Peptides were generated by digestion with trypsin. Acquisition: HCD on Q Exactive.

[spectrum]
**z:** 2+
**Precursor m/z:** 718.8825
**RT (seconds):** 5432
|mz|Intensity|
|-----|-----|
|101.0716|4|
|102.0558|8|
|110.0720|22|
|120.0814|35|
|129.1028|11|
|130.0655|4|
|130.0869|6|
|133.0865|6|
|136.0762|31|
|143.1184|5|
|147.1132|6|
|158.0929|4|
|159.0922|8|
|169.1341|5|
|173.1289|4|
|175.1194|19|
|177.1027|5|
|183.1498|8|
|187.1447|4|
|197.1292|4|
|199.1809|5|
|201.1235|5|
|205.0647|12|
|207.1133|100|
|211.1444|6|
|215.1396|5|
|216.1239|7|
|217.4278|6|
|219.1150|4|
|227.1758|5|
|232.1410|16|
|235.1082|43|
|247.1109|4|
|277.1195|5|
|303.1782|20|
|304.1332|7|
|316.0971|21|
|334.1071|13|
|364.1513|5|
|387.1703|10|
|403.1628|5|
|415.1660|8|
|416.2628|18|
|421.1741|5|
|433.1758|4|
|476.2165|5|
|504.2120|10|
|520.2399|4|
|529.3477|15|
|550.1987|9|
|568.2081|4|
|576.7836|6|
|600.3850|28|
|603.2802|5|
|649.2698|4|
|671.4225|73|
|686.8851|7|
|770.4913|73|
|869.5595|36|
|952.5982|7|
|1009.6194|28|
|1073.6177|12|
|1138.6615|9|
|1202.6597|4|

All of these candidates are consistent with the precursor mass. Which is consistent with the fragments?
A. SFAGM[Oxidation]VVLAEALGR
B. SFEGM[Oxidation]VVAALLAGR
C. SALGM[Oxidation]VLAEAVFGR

Selected: B, SFEGM[Oxidation]VVAALLAGR. Looking at matched b and y ions, we get 5 for A, 15 for B and 3 for C.

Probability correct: 99%
Marked peaks: 175.12 is y1, 232.14 is y2, 303.18 is y3, 416.26 is y4, 529.35 is y5, 600.39 is y6, 671.42 is y7, 770.49 is y8, 869.56 is y9, 1073.62 is y11, 1202.66 is y12, 235.11 is b2, 364.15 is b3, 421.17 is b4, 568.21 is b5, 158.09 is y1-NH3, 952.60 is y10-CH4SO, 1009.62 is y11-CH4SO, 1138.66 is y12-CH4SO, 403.16 is b4-H2O, 504.21 is b5-CH4SO, 550.20 is b5-H2O, 603.28 is b6-CH4SO, 649.27 is b6-H2O, 207.11 is a2, 686.89 is p-CH4SO 2+, 199.18 is internal-LL-CO, 205.06 is internal-GM[Oxidation], 219.12 is internal-M[Oxidation]V-CO, 227.18 is internal-LL, 247.11 is internal-M[Oxidation]V, 277.12 is internal-FE, 304.13 is internal-GM[Oxidation]V, 316.10 is internal-EGM[Oxidation]-H2O, 334.11 is internal-EGM[Oxidation], 433.18 is internal-EGM[Oxidation]V, 102.06 is E immonium, 120.08 is F immonium